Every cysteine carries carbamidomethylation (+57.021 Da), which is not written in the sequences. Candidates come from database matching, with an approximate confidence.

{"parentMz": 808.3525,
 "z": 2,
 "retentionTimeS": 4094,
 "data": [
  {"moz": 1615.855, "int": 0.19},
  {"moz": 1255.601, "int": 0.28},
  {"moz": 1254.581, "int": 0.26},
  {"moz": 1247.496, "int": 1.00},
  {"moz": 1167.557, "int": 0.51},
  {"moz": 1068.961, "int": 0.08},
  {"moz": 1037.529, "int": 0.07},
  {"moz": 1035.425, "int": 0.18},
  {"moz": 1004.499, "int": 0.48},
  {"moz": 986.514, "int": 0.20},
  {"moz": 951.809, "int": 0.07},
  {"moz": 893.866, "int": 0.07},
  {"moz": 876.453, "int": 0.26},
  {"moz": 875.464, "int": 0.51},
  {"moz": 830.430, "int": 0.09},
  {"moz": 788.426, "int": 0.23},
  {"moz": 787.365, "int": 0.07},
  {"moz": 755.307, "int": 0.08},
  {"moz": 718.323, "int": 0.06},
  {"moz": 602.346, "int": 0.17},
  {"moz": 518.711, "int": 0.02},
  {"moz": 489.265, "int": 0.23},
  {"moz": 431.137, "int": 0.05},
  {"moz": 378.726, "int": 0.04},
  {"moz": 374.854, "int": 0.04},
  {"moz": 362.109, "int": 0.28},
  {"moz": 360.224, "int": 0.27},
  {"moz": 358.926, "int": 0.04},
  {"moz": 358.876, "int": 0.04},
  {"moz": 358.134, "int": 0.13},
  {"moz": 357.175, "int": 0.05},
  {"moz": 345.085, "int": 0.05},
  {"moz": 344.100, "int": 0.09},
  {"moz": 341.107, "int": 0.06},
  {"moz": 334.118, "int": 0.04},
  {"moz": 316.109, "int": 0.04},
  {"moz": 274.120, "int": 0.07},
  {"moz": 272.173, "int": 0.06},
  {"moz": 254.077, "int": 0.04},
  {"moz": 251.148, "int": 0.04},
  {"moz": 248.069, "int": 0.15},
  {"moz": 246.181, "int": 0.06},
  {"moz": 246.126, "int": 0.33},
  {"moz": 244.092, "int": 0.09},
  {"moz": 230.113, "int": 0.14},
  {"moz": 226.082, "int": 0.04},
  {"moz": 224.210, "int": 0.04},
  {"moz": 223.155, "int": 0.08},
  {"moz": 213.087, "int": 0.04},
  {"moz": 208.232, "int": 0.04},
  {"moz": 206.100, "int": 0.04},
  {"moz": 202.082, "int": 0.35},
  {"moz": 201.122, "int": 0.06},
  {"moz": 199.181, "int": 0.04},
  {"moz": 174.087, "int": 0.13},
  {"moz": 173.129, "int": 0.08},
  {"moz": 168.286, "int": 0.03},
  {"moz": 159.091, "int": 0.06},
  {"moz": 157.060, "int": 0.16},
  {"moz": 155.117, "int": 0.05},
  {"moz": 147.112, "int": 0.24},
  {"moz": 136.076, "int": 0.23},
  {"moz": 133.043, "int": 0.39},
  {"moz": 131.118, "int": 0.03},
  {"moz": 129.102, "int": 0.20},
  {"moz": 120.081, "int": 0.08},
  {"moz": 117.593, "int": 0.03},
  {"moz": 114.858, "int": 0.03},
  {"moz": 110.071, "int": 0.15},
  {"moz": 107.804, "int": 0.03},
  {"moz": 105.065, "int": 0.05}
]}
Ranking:
1. NSCSYESWLENVK [0.99]
Calculated mass: 1614.6984 Da
Error: -4.9 ppm
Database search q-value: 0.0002
Measured neutral mass: 1614.690 Da
Peak labels: y9+ (1167.56); y7+ (875.46); y8+ (1004.50); imm(C(cam)) (133.04); b2+ (202.08); b3+ (362.11); y3+ (360.22); y10+ (1254.58); y1+ (147.11); y6+ (788.43); imm(Y) (136.08); y4+ (489.27); y1-H2O+ (129.10); y5+ (602.35); internal SC (248.07); a2+ (174.09); internal EN (244.09); b3-H2O+ (344.10); internal SW (274.12); imm(W) (159.09); y2+ (246.18); b3-NH3+ (345.09); internal LEN (357.18); b4-H2O+ (431.14); a3+ (334.12); internal EN-H2O (226.08)

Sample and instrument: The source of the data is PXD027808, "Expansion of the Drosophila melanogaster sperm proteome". Organism: Drosophila melanogaster. Sample details: strain: w1118; material: sperm from seminal vesicles; time: 7 days old; medium: cornmeal medium. Protease used: trypsin. Instrument | Q Exactive.